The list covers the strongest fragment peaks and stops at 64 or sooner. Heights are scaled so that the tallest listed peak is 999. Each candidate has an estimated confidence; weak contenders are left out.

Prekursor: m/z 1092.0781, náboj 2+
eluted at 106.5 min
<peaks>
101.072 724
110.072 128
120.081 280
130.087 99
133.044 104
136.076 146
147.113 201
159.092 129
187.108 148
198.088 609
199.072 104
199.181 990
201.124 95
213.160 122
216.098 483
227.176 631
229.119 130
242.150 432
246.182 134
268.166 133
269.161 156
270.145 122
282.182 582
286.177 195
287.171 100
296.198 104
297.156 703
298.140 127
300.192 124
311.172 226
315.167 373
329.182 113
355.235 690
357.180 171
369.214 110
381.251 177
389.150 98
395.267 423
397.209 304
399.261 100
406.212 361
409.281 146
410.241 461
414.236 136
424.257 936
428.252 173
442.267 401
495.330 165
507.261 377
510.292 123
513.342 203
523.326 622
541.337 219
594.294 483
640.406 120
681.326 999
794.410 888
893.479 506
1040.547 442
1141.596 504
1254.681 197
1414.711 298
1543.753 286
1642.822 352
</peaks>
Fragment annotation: 147.113 -> y1 +K, 246.182 -> y2 +V, 406.212 -> y3 +C[+57.0215], 507.261 -> y4 +T, 594.294 -> y5 +S, 681.326 -> y6 +S, 794.410 -> y7 +L, 893.479 -> y8 +V, 1040.547 -> y9 +F, 1141.596 -> y10 +T, 1254.681 -> y11 +L, 1414.711 -> y12 +C[+57.0215], 1543.753 -> y13 +E, 1642.822 -> y14 +V, 227.176 -> b2 +LI, 355.235 -> b3 +Q, 442.267 -> b4 +S, 541.337 -> b5 +V, 640.406 -> b6 +V, 130.087 -> y1-NH3, 424.257 -> b4-H2O, 523.326 -> b5-H2O, 199.181 -> a2, 513.342 -> a5, 187.108 -> int(SV), 198.088 -> int(QS-H2O), 201.124 -> int(LS), 213.160 -> int(VL), 216.098 -> int(QS), 229.119 -> int(VE), 242.150 -> int(IQ), 268.166 -> int(SVV-H2O), 282.182 -> int(VLS-H2O), 286.177 -> int(SVV), 297.156 -> int(QSV-H2O), 300.192 -> int(VLS), 311.172 -> int(IQS-H2O), 315.167 -> int(QSV), 329.182 -> int(IQS), 389.150 -> int(VEC[+57.0215]), 414.236 -> int(QSVV), 428.252 -> int(IQSV), 101.072 -> immonium Q, 120.081 -> immonium F, 133.044 -> immonium C(cam)
Interpretation: LIQSVVEC[+57.0215]LTFVLSSTC[+57.0215]VK, firm, 99%
Chemical formula: C96H163N23O30S2
Monoisotopic mass: 2182.1378 Da
Mass error: +1.8 ppm
Intensity explained: 84%
Bond coverage: 17 of 18
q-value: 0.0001
Organism: Homo sapiens
Residues the ladder does not order: none

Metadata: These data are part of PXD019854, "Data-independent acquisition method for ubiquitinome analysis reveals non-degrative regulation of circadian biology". The sample derives from Homo sapiens. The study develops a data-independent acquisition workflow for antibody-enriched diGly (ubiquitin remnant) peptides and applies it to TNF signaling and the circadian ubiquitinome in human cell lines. The protein sample was treated with trypsin for digestion. Instrument and fragmentation method: Q Exactive, HCD.